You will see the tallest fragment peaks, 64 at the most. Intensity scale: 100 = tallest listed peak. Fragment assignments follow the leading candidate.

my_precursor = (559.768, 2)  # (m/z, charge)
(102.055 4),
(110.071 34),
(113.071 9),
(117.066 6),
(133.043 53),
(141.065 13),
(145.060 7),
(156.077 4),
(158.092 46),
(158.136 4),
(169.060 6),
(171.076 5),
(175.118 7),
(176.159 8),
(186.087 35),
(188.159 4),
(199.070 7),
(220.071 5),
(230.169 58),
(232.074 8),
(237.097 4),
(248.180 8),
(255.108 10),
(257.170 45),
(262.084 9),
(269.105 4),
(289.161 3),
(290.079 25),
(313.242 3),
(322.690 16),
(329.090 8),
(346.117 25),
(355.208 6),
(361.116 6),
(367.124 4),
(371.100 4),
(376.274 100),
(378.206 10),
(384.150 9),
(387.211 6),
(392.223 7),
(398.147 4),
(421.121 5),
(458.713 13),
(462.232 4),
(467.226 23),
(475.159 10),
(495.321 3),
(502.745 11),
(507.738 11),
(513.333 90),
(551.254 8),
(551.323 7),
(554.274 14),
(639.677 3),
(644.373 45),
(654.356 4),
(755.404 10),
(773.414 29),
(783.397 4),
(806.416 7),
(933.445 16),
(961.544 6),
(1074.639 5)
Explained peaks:
* 376.274 = y1 +K[+229.1629]
* 513.333 = y2 +H
* 644.373 = y3 +M
* 773.414 = y4 +E
* 387.211 = y4^2
* 933.445 = y5 +C[+57.0215]
* 467.226 = y5^2
* 502.745 = y6^2 +A
* 186.087 = b2 +NA
* 346.117 = b3 +C[+57.0215]
* 475.159 = b4 +E
* 495.321 = y2-H2O
* 755.404 = y4-H2O
* 378.206 = y4-H2O^2
* 458.713 = y5-NH3^2
* 169.060 = b2-NH3
* 329.090 = b3-NH3
* 158.092 = a2
* 551.254 = precursor-NH3^2
* 232.074 = internal-AC[+57.0215]
* 262.084 = internal-C[+57.0215]E-CO
* 269.105 = internal-MH
* 290.079 = internal-C[+57.0215]E
* 361.116 = internal-AC[+57.0215]E
* 398.147 = internal-EMH
* 421.121 = internal-C[+57.0215]EM
* 102.055 = imm E
* 110.071 = imm H
* 133.043 = imm C(cam)
* 230.169 = intact tag
Leading candidate: NAC[+57.0215]EMHK[+229.1629] [99%]
Calculated mass: 1117.5211 Da | Bonds covered: 6 of 6 | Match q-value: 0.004 | Protein match: Kazal-like domain-containing protein (NEMVEDRAFT_v1g215469, A7SPL6) | Protein positions: 75-81 | Neutral mass: 1117.521 Da

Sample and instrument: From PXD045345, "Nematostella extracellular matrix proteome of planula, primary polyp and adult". The sample analysed here came from Nematostella vectensis. The sample: material: decellularized mesoglea (extracellular matrix). Protein cleavage by trypsin. These spectra were measured on Q Exactive.